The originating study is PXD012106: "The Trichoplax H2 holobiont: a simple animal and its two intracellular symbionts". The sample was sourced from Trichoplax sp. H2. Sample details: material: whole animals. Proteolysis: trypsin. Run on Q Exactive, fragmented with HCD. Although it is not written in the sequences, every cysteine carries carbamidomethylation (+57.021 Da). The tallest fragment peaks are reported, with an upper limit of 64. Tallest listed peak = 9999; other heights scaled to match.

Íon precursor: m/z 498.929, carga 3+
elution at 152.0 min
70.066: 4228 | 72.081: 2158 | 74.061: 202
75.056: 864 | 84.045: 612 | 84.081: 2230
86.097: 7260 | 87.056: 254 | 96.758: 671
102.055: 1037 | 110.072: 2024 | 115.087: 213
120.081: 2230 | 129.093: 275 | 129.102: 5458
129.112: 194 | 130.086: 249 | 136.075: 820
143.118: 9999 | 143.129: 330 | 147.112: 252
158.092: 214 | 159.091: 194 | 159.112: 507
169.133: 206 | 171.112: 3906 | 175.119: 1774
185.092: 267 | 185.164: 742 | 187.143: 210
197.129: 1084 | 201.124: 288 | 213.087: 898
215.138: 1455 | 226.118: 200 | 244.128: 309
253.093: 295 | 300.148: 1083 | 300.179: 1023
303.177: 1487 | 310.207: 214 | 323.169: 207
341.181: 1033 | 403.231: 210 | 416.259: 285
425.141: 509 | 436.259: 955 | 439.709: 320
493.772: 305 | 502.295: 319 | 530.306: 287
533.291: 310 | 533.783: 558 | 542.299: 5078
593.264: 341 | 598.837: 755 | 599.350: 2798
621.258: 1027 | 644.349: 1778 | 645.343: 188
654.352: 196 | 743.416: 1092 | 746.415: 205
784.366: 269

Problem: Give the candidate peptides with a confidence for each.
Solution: HDDGPVKFPVIDR (almost certain, 99%)

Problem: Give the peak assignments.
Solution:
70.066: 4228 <imm. P> | 72.081: 2158 <imm. V> | 74.061: 202 <?>
75.056: 864 <?> | 84.045: 612 <?> | 84.081: 2230 <imm. K-17>
86.097: 7260 <imm. L/I> | 87.056: 254 <?> | 96.758: 671 <?>
102.055: 1037 <?> | 110.072: 2024 <imm. H> | 115.087: 213 <?>
120.081: 2230 <imm. F> | 129.093: 275 <?> | 129.102: 5458 <?>
129.112: 194 <imm. R> | 130.086: 249 <?> | 136.075: 820 <?>
143.118: 9999 <?> | 143.129: 330 <?> | 147.112: 252 <?>
158.092: 214 <y1-17> | 159.091: 194 <?> | 159.112: 507 <?>
169.133: 206 <?> | 171.112: 3906 <?> | 175.119: 1774 <y1>
185.092: 267 <?> | 185.164: 742 <?> | 187.143: 210 <?>
197.129: 1084 <?> | 201.124: 288 <?> | 213.087: 898 <?>
215.138: 1455 <?> | 226.118: 200 <?> | 244.128: 309 <?>
253.093: 295 <b2> | 300.148: 1083 <?> | 300.179: 1023 <y5^2>
303.177: 1487 <?> | 310.207: 214 <?> | 323.169: 207 <?>
341.181: 1033 <?> | 403.231: 210 <y3> | 416.259: 285 <?>
425.141: 509 <b4> | 436.259: 955 <?> | 439.709: 320 <b8-18^2>
493.772: 305 <?> | 502.295: 319 <y4> | 530.306: 287 <?>
533.291: 310 <?> | 533.783: 558 <?> | 542.299: 5078 <?>
593.264: 341 <a6> | 598.837: 755 <?> | 599.350: 2798 <y5>
621.258: 1027 <b6> | 644.349: 1778 <?> | 645.343: 188 <?>
654.352: 196 <?> | 743.416: 1092 <?> | 746.415: 205 <y6>
784.366: 269 <?>
Probable co-eluting peptide: GIELPDKVNNIGAR (3+, m/z 499.28): b2 171.112, y3 303.177, y4 416.259, y5 530.306, y6 644.349, y7 743.416